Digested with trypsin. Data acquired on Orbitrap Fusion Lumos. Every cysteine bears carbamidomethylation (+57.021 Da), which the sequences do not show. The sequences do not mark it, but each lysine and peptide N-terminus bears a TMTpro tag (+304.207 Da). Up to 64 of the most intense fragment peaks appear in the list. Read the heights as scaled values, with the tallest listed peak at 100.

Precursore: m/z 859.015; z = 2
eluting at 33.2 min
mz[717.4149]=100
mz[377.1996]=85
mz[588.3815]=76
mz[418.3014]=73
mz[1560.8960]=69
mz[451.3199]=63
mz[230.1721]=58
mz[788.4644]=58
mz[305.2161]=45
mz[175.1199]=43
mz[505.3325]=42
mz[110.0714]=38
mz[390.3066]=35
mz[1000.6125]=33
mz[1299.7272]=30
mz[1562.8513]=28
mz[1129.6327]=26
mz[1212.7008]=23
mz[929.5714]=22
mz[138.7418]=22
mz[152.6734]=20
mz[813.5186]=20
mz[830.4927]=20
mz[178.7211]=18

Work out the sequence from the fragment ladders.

The 2+ precursor ion, m/z 859.015, has neutral mass 1716.015 Da.

y ions in order from the C-terminus, measured from water plus a proton (19.018):
y1 451.3199: +432.3021 = K(+304.21)
y2 588.3815: +137.0616 = H
y4 788.4644: +200.0829 = maybe A + E; order not shown
y 1212.7008: +424.2364 = a gap that this step does not resolve
y 1299.7272: +87.0264 = S
MH+ minus the last y ion: 417.30 = L/I with the terminal +304.21

b-ion ladder, read starting at the N-terminus, from a single proton (1.007):
b1 418.3014: +417.2941 = L/I with the terminal +304.21
b2 505.3325: +87.0311 = S
b4 717.4149: +212.0824 = maybe D + P; order not shown
b5 830.4927: +113.0778 = L/I
b6 929.5714: +99.0787 = V
b7 1000.6125: +71.0411 = A
MH+ minus water minus the last b ion: 698.40 = a gap that this step does not resolve

The complement of y 588.3815 lies 129.04 from b 1000.6125: E

That gives LS[gap 212.0824]LVAEHK; these steps do not settle the rest. L stands for leucine or isoleucine, which have the same mass.

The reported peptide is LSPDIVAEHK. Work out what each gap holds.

212.0824 = PD (calculated 212.080)
Whole peptide: calculated 1716.007 Da, measured 1716.015.

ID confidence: high, 99%
Fragment matches:
y1+	451.3199
y2+	588.3815
y4+	788.4644
y8+	1212.7008
y9+	1299.7272
b1+	418.3014
b2+	505.3325
b4+	717.4149
b5+	830.4927
b6+	929.5714
b7+	1000.6125
b8+	1129.6327
a1+	390.3066
immonium H	110.0714
tag ion	305.2161